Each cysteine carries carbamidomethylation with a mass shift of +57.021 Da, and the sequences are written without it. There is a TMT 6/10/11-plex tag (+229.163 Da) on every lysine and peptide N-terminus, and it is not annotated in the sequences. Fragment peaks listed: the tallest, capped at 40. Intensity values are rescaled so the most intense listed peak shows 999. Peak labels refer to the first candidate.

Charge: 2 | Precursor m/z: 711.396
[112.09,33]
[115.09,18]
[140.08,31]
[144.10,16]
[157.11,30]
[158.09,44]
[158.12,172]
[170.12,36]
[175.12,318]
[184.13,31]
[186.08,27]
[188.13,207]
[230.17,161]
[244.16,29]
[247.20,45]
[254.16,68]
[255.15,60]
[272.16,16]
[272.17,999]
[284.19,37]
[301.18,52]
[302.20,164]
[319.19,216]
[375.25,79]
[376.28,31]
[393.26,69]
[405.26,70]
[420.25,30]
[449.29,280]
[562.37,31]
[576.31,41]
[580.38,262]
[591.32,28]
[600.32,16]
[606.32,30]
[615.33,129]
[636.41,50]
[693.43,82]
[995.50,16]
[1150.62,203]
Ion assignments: y1 at 175.12; y2 at 272.17; b1 at 420.25; b5 at 1150.62; y1-H2O at 157.11; y1-NH3 at 158.09; y2-H2O at 254.16; y2-NH3 at 255.15; b6-H2O++ at 615.33; imm R-NH3 at 112.09; cleaved tag at 230.17
Best match: W(+3.99)EEKDPR
ID confidence: fairly high
Elemental formula: C57[13C]8H102N14[15N]2O19 | Calculated mass: 1420.7716 Da | Intensity explained: 49% | Bonds covered: 3 of 6 | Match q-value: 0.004 | Taxon: Mus musculus | Neutral mass: 1420.777 Da | Residues the ladder does not order: E2-D5

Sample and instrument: Source organism: Mus musculus. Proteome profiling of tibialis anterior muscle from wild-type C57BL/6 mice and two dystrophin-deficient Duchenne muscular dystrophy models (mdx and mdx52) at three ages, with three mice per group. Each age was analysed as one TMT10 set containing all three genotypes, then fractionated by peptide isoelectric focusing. Sample conditions: strain: C57BL/6 background; material: tibialis anterior muscle; health: mixed: healthy and Duchenne muscular dystrophy models; time: 80 weeks of age; multiplexed genotypes: wild type, mdx, mdx52 (3 mice each); fraction: IEF fraction 61. The enzyme used for digestion was trypsin. Spectra from Q Exactive, fragmentation method HCD.